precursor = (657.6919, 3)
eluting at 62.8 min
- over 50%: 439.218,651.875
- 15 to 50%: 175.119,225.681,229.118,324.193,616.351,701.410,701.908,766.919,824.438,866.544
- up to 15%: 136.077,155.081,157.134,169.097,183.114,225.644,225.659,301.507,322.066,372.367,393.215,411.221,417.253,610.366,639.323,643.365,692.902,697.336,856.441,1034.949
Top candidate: [Gln->pyro-Glu]-QVLDMVASIAGHRPPAVAR (very likely)
Modifications: cyclisation to pyroglutamate on the N-terminus | Calculated monoisotopic mass: 1970.0520 Da | Precursor error: +0.9 ppm | Bonds covered: 7 of 18 | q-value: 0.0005 | Protein's organism: Streptomyces peucetius | Measured neutral mass: 1970.054 Da
Explained peaks:
m/z 175.119: y1
m/z 610.366: y6
m/z 616.351: y12(2+)
m/z 651.875: y13(2+)
m/z 701.410: y14(2+)
m/z 766.919: y15(2+)
m/z 824.438: y16(2+)
m/z 324.193: b3
m/z 439.218: b4
m/z 643.365: y13-NH3(2+)
m/z 692.902: y14-NH3(2+)
m/z 183.114: a2
m/z 411.221: a4
m/z 169.097: int. PA
m/z 229.118: int. LD
m/z 701.908: y14(2+)+i

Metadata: The sample was obtained from Streptomyces peucetius subsp. caesius. The digesting enzyme was trypsin. How were the spectra acquired? On Q Exactive HF, using HCD.